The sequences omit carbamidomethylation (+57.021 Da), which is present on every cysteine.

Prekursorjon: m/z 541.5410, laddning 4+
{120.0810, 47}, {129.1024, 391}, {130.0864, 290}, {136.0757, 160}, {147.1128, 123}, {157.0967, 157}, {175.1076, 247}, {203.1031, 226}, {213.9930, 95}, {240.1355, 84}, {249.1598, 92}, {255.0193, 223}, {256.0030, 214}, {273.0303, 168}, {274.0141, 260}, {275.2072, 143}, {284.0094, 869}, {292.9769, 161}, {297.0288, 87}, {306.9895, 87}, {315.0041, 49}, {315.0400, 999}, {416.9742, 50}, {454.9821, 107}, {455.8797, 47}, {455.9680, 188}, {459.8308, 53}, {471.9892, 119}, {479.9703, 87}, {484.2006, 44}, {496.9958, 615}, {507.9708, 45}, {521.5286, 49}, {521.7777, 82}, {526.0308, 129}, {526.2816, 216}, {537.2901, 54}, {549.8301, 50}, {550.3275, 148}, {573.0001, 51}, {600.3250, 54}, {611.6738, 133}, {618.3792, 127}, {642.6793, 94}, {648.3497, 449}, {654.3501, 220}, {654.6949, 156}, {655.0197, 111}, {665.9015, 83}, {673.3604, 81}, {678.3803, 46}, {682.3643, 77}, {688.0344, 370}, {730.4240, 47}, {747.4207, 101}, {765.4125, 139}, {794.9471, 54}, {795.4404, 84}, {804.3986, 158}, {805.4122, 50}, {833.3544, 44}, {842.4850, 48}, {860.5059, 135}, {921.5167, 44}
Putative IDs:
#1 TTEDKEETIQKLETLEKK (almost certain)
Modified residues: none | Chemical formula: C92H159N23O36 | Precursor mass error: +1.4 ppm | Bonds covered: 11 of 17 | Protein match: DNA-directed RNA polymerase III subunit RPC7-like (POLR3GL, Q9BT43) | Residues: 140-157 | Organism: Homo sapiens | Neutral mass: 2162.135 Da | Order not shown by the fragments: E3-D4, T8-K11, T14-E16
Peak annotations:
147.1128,y1 +K
275.2072,y2 +K
618.3792,y5 +TLE
747.4207,y6 +E
860.5059,y7 +L
665.9015,y11++
730.4240,y12++ +E
794.9471,y13++ +E
573.0001,y14+++ +K
654.3501,y16+++ +ED
688.0344,y17+++ +T
203.1031,b2 +TT
833.3544,b7
129.1024,y1-H2O
130.0864,y1-NH3
842.4850,y7-H2O
549.8301,y9-H2O++
550.3275,y9-NH3++
175.1076,a2
537.2901,precursor-NH3++++

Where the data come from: Organism of origin: Homo sapiens. Digestion: trypsin. The fragments were produced by HCD.